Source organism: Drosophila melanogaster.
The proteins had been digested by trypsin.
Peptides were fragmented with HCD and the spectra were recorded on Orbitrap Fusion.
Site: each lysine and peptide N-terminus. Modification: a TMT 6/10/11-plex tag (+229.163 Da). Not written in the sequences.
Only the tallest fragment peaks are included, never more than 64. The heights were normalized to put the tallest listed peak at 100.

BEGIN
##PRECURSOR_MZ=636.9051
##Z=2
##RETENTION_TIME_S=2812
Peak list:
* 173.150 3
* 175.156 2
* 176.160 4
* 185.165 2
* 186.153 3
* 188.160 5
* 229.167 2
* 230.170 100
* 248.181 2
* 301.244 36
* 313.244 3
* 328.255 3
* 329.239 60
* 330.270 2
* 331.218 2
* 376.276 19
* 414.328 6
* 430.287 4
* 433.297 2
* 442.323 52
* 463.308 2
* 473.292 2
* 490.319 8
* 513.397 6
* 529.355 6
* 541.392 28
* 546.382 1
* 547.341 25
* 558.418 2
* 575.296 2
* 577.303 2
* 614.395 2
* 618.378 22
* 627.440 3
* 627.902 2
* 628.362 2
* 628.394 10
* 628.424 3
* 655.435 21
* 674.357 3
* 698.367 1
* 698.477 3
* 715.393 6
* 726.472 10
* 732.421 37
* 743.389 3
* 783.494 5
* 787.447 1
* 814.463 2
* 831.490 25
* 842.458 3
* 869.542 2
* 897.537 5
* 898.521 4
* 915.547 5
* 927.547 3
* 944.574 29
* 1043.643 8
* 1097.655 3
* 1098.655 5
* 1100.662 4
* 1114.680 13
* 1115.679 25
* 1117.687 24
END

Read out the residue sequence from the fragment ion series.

Precursor m/z = 636.9051, charge = 2+, neutral mass = 1271.796 Da.

Reading from the C-terminal end, the y series starts at water plus a proton (19.018):
y1 376.276: +357.258 = K(+229.16)
y2 490.319: +114.043 = N
y3 547.341: +57.022 = G
y4 618.378: +71.037 = A
y5 732.421: +114.043 = N
y6 831.490: +99.069 = V
y7 944.574: +113.084 = L/I
Subtracting the last y ion from MH+: 328.23 = V with the terminal +229.16

Beginning at a proton (1.007), read the b ions from the N-terminus:
b1 329.239: +328.232 = V with the terminal +229.16
b2 442.323: +113.084 = L/I
b3 541.392: +99.069 = V
b4 655.435: +114.043 = N
b5 726.472: +71.037 = A
b6 783.494: +57.022 = G
b7 897.537: +114.043 = N
From the final b ion to the full peptide (MH+, water subtracted): 357.26 = K(+229.16)

Assigned peptide VLVNAGNK, theoretical mass 1271.797 Da. These steps cannot tell L from I.

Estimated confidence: secure, 99%
Matched peaks: whole tag = 230.170 | a1 = 301.244 | b1 = 329.239 | y1 = 376.276 | a2 = 414.328 | b2 = 442.323 | y2-NH3 = 473.292 | y2 = 490.319 | a3 = 513.397 | b3 = 541.392 | y3 = 547.341 | y4 = 618.378 | a4 = 627.440 | precursor-H2O++ = 627.902 | precursor-NH3++ = 628.394 | b4 = 655.435 | a5 = 698.477 | y5-NH3 = 715.393 | b5 = 726.472 | y5 = 732.421 | b6 = 783.494 | y6-NH3 = 814.463 | y6 = 831.490 | a7 = 869.542 | b7 = 897.537 | y7-NH3 = 927.547 | y7 = 944.574